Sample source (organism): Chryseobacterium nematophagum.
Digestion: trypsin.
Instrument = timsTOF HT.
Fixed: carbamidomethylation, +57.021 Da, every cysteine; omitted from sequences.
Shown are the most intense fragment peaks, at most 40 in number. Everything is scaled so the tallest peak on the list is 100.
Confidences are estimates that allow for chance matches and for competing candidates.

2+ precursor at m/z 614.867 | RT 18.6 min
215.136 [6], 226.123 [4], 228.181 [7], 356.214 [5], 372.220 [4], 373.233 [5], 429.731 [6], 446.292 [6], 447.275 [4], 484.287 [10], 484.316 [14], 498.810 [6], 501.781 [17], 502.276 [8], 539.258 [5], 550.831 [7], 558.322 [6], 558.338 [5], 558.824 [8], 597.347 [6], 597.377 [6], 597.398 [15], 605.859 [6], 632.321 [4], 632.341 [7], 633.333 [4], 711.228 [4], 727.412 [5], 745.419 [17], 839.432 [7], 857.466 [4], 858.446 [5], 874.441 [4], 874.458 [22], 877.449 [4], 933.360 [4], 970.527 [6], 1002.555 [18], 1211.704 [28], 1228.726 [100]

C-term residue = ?
Lysine (K).

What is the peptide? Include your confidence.
1. LIKELGEGKNK	very high, 99%

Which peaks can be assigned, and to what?
632.341	y6
745.419	y7
874.458	y8
1002.555	y9
501.781	y9++
558.322	y10++
484.316	b4
597.398	b5
372.220	y3-NH3
727.412	y7-H2O
605.859	p-H2O++
1228.726	p